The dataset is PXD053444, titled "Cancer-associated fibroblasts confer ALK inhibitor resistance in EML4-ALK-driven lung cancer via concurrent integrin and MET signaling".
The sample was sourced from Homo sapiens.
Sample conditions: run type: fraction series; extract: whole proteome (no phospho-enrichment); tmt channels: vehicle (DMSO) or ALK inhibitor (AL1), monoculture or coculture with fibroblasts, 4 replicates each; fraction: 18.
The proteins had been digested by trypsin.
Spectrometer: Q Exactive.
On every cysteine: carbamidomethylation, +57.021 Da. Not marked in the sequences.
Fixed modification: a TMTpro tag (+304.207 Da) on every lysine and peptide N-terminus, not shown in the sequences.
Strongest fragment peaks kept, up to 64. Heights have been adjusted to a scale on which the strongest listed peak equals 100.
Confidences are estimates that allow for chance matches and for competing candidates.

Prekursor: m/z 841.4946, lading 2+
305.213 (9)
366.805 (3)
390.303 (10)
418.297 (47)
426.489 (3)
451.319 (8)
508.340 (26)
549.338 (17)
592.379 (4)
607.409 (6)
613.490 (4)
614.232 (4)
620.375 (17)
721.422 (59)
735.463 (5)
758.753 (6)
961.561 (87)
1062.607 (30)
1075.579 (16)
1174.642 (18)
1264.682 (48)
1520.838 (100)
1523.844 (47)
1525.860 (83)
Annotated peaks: cleaved tag at 305.21, a1 at 390.30, b1 at 418.30, y1 at 451.32, y2 at 508.34, b2 at 549.34, a3 at 592.38, y3 at 607.41, b3 at 620.38, b4 at 721.42, y4 at 735.46, y6 at 961.56, y7 at 1062.61, b7 at 1075.58, b8 at 1174.64, y9 at 1264.68
Suggested sequence: IMATPEQVGK
Confidence: 0.99
Modifications: only the fixed ones
Mass error: +1.0 ppm
Intensity explained: 62%
Bond coverage: 8 of 9
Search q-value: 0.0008
Protein: X-ray repair cross-complementing protein 6 (XRCC6, P12956)
Taxon: Homo sapiens